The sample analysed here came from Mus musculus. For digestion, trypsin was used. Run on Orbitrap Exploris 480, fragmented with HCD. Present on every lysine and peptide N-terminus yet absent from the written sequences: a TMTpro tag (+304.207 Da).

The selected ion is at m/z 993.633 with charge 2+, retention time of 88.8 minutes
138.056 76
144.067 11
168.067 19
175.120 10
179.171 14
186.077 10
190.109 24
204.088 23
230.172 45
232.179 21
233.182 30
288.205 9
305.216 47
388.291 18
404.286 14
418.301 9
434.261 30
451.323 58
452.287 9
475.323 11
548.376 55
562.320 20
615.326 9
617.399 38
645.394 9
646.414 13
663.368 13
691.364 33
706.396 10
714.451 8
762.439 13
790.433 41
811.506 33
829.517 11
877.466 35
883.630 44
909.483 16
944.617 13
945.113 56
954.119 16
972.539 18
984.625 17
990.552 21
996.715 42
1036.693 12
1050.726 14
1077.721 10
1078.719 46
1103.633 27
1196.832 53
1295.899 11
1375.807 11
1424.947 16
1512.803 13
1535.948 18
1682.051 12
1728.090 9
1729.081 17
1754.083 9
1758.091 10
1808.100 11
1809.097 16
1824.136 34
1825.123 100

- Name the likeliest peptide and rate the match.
  EQEVSILKK
Certainty: 0.95

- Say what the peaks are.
  451.323 [y1] | 883.630 [y2] | 996.715 [y3] | 1196.832 [y5] | 1295.899 [y6] | 1424.947 [y7] | 434.261 [b1] | 562.320 [b2] | 691.364 [b3] | 790.433 [b4] | 877.466 [b5] | 990.552 [b6] | 1103.633 [b7] | 1535.948 [b8] | 972.539 [b6-H2O] | 663.368 [a3] | 762.439 [a4] | 984.625 [precursor-H2O^2] | 305.216 [whole tag]

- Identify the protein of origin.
  Myosin-9 (Myh9, Q8VDD5), residues 1166 to 1174.

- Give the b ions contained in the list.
  b1, b2, b3, b4, b5, b6, b7 and b8.